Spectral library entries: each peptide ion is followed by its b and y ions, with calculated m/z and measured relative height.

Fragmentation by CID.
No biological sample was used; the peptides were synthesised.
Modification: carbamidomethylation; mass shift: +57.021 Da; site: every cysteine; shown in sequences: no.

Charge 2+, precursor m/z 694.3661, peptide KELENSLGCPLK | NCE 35
1) 258.145/11 <b2>
2) 260.197/3 <y2>
3) 344.197/1 <y6^2>
4) 351.177/6 <b6^2>
5) 357.250/53 <y3>
6) 371.229/14 <b3>
7) 436.230/1 <b8^2>
8) 444.734/1 <y8^2>
9) 500.271/25 <b4>
10) 509.255/1 <y9^2>
11) 516.245/2 <b9^2>
12) 517.280/17 <y4>
13) 564.771/3 <b10^2>
14) 565.797/1 <y10^2>
15) 574.302/72 <y5>
16) 614.314/7 <b5>
17) 621.313/2 <b11^2>
18) 630.319/4 <y11^2>
19) 687.386/32 <y6>
20) 701.346/1 <b6>
21) 774.418/44 <y7>
22) 814.430/25 <b7>
23) 871.452/18 <b8>
24) 888.461/85 <y8>
25) 1017.503/59 <y9>
26) 1031.483/61 <b9>
27) 1128.535/2 <b10>
28) 1130.587/100 <y10>
29) 1241.620/45 <b11>
30) 1259.630/85 <y11>

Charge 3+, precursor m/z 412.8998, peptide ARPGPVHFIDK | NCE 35
1) 131.574/1 <y2^2>
2) 147.113/17 <y1>
3) 163.103/1 <b3^2>
4) 228.146/12 <b2>
5) 240.140/18 <b5^2>
6) 261.650/2 <y4^2>
7) 262.140/11 <y2>
8) 289.674/15 <b6^2>
9) 325.198/1 <b3>
10) 330.179/61 <y5^2>
11) 358.204/67 <b7^2>
12) 375.224/15 <y3>
13) 382.220/14 <b4>
14) 428.240/2 <y7^2>
15) 431.738/55 <b8^2>
16) 479.272/2 <b5>
17) 488.280/15 <b9^2>
18) 505.277/21 <y9^2>
19) 522.292/81 <y4>
20) 545.793/100 <b10^2>
21) 578.341/69 <b6>
22) 583.327/1 <y10^2>
23) 659.351/25 <y5>
24) 715.400/8 <b7>
25) 758.420/2 <y6>
26) 855.472/1 <y7>
27) 862.468/1 <b8>
28) 912.494/1 <y8>

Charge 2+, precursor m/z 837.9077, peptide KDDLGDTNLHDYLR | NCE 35
1) 244.129/4 <b2>
2) 288.203/10 <y2>
3) 359.156/15 <b3>
4) 373.172/4 <b7^2>
5) 430.193/1 <b8^2>
6) 451.266/57 <y3>
7) 472.240/12 <b4>
8) 486.735/7 <b9^2>
9) 516.267/9 <y8^2>
10) 529.262/3 <b5>
11) 555.265/10 <b10^2>
12) 566.293/35 <y4>
13) 573.781/7 <y9^2>
14) 602.291/15 <y10^2>
15) 644.289/70 <b6>
16) 658.833/19 <y11^2>
17) 694.310/7 <b12^2>
18) 703.352/69 <y5>
19) 716.347/51 <y12^2>
20) 745.336/16 <b7>
21) 750.852/10 <b13^2>
22) 773.860/83 <y13^2>
23) 816.436/67 <y6>
24) 859.379/8 <b8>
25) 930.479/24 <y7>
26) 972.463/18 <b9>
27) 1031.527/100 <y8>
28) 1109.522/29 <b10>
29) 1146.554/21 <y9>
30) 1203.575/45 <y10>
31) 1224.549/69 <b11>
32) 1316.659/57 <y11>
33) 1387.612/7 <b12>
34) 1431.686/16 <y12>
35) 1500.697/14 <b13>
36) 1546.713/4 <y13>

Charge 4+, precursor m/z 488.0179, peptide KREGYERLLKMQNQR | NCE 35
1) 138.753/1 <b3^3>
2) 143.105/1 <b2^2>
3) 152.092/1 <y2^2>
4) 175.119/9 <y1>
5) 209.114/2 <y3^2>
6) 212.115/1 <b5^3>
7) 236.137/1 <b4^2>
8) 255.129/1 <b6^3>
9) 273.143/2 <y4^2>
10) 285.203/4 <b2>
11) 303.178/11 <y2>
12) 306.504/1 <y7^3>
13) 307.163/1 <b7^3>
14) 317.669/2 <b5^2>
15) 338.663/16 <y5^2>
16) 344.199/3 <y8^3>
17) 344.858/3 <b8^3>
18) 382.190/3 <b6^2>
19) 382.552/3 <b9^3>
20) 396.233/35 <y9^3>
21) 402.711/7 <y6^2>
22) 414.246/10 <b3>
23) 417.220/50 <y3>
24) 425.251/5 <b10^3>
25) 439.247/7 <y10^3>
26) 459.253/8 <y7^2>
27) 460.241/31 <b7^2>
28) 471.267/14 <b4>
29) 493.601/3 <y11^3>
30) 511.617/9 <b12^3>
31) 512.609/20 <y12^3>
32) 515.795/29 <y8^2>
33) 516.783/12 <b8^2>
34) 545.279/50 <y4>
35) 549.631/23 <b13^3>
36) 555.623/17 <y13^3>
37) 573.325/42 <b9^2>
38) 592.318/14 <b14^3>
39) 593.846/6 <y9^2>
40) 607.656/9 <y14^3>
41) 634.331/3 <b5>
42) 637.372/100 <b10^2>
43) 658.367/2 <y10^2>
44) 676.320/25 <y5>
45) 702.893/4 <b11^2>
46) 763.373/9 <b6>
47) 766.922/3 <b12^2>
48) 768.409/2 <y12^2>
49) 804.414/4 <y6>
50) 823.943/2 <b13^2>
51) 832.930/2 <y13^2>
52) 917.499/1 <y7>
53) 919.474/1 <b7>
54) 1030.583/1 <y8>
55) 1032.558/1 <b8>

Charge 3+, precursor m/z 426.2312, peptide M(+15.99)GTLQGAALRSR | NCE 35
1) 175.119/1 <y1>
2) 205.064/56 <b2>
3) 209.630/1 <y3^2>
4) 262.151/1 <y2>
5) 266.172/1 <y4^2>
6) 301.690/19 <y5^2>
7) 306.112/10 <b3>
8) 337.209/5 <y6^2>
9) 365.720/75 <y7^2>
10) 418.252/2 <y3>
11) 419.196/4 <b4>
12) 429.749/12 <y8^2>
13) 486.291/100 <y9^2>
14) 508.271/1 <b10^2>
15) 531.336/1 <y4>
16) 536.815/47 <y10^2>
17) 547.254/3 <b5>
18) 551.787/1 <b11^2>
19) 565.325/56 <y11^2>
20) 602.373/1 <y5>
21) 604.276/1 <b6>
22) 673.410/1 <y6>
23) 675.313/1 <b7>
24) 746.350/1 <b8>
25) 858.490/1 <y8>